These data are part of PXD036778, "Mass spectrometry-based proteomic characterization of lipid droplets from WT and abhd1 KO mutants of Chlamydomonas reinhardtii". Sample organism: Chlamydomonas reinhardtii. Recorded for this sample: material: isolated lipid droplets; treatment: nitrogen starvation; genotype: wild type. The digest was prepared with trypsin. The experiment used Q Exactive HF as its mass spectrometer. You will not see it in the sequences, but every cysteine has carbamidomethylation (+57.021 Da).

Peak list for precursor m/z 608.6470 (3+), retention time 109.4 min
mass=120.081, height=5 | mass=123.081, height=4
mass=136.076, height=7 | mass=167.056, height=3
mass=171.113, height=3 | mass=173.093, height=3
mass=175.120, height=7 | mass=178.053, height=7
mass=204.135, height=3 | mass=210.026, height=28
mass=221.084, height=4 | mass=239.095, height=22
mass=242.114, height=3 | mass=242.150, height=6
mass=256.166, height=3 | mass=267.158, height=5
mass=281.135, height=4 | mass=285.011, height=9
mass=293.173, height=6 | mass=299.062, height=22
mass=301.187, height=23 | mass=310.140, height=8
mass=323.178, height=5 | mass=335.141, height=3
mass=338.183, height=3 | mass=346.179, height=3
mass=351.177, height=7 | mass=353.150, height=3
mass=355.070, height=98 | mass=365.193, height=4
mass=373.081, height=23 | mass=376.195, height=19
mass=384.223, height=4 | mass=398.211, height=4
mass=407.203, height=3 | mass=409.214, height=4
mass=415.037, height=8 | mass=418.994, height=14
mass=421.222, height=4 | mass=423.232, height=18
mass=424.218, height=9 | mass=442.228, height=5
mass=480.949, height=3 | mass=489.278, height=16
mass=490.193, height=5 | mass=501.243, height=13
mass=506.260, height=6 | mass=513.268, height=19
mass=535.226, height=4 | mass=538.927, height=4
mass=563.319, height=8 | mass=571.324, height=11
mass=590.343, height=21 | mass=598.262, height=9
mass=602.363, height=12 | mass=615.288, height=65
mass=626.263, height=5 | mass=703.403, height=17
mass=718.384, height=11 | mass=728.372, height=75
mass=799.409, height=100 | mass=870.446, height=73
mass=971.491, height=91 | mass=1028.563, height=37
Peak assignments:
* 175.12 = y1
* 338.18 = y2
* 501.24 = y3
* 615.29 = y4
* 728.37 = y5
* 799.41 = y6
* 870.45 = y7
* 971.49 = y8
* 256.17 = b3
* 384.22 = b4
* 513.27 = b5
* 598.26 = y4-NH3
* 173.09 = int. TA
* 242.11 = int. PGS
* 242.15 = int. LQ
* 442.23 = int. ALQE
* 136.08 = Y immonium
Best match: AALQEPGSVTAALNYYR (confident, 99%)
Molecular formula: C81H126N22O26; Matched intensity: 47%; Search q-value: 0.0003; Source protein: AB hydrolase-1 domain-containing protein (CHLRE_12g540550v5, A0A2K3D6X9); Position in protein: 276-292